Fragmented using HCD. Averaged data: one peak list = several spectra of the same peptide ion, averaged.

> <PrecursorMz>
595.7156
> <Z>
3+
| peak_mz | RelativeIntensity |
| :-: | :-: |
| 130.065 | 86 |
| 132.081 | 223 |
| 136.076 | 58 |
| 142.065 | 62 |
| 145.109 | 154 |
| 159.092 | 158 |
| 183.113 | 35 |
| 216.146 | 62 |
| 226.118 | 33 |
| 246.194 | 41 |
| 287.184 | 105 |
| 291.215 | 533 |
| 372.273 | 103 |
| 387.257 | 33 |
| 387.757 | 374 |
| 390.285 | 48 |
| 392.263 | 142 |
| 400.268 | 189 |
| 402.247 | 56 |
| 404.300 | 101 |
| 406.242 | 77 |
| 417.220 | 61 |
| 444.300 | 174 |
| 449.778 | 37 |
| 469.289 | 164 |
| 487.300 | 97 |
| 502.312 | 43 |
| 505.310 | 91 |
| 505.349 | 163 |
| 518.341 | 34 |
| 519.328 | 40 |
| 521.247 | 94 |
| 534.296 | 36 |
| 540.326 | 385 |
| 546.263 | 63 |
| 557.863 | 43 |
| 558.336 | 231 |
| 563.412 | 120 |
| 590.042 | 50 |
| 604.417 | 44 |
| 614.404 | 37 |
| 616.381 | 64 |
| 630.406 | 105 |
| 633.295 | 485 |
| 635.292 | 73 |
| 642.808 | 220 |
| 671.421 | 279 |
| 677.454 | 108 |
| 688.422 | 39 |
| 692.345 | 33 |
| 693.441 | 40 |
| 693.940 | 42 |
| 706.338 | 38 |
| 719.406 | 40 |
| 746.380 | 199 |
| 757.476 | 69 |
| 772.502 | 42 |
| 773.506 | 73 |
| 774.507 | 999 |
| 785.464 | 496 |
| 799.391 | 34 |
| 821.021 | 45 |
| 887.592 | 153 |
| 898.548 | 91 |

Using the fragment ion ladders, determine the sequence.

With a charge of 3+, the precursor at m/z 595.7156 amounts to 1784.125 Da as a neutral molecule.

y series, read from the C-terminus, beginning at water plus a proton (19.018):
y1 291.215: +272.197 = K(+144.10)
y2 563.412: +272.197 = K(+144.10)
y3 677.454: +114.042 = N
y4 774.507: +97.053 = P
y5 887.592: +113.085 = L/I
Intact peptide (MH+) less the final y ion: 897.54 = a gap, left open

We read the b series from the N-terminus, starting from a proton (1.007):
b1 216.146: +215.139 = A with the terminal +144.10
b2 287.184: +71.038 = A
b3 400.268: +113.084 = L/I
b4 487.300: +87.032 = S
b5 558.336: +71.036 = A
b6 671.421: +113.085 = L/I
b7 785.464: +114.043 = N
b8 898.548: +113.084 = L/I

The peptide that matches is (+144.10)-AAISALNILPNK(+144.10)K(+144.10), with a calculated mass of 1784.125 Da. The steps do not tell L from I, so the letters chosen there are not shown by the ladders.

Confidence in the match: 0.99
Matched peaks: 145.11 [whole tag]; 216.15 [b1]; 287.18 [b2]; 291.22 [y1]; 372.27 [a3]; 387.76 [y4++]; 400.27 [b3]; 444.30 [y5++]; 469.29 [b4-H2O]; 487.30 [b4]; 540.33 [b5-H2O]; 557.86 [y7++]; 558.34 [b5]; 563.41 [y2]; 590.04 [prec-NH3+++]; 614.40 [y8++]; 671.42 [b6]; 677.45 [y3]; 693.44 [y10++]; 693.94 [y10++ isotope]; 757.48 [y4-NH3]; 774.51 [y4]; 785.46 [b7]; 887.59 [y5]; 898.55 [b8]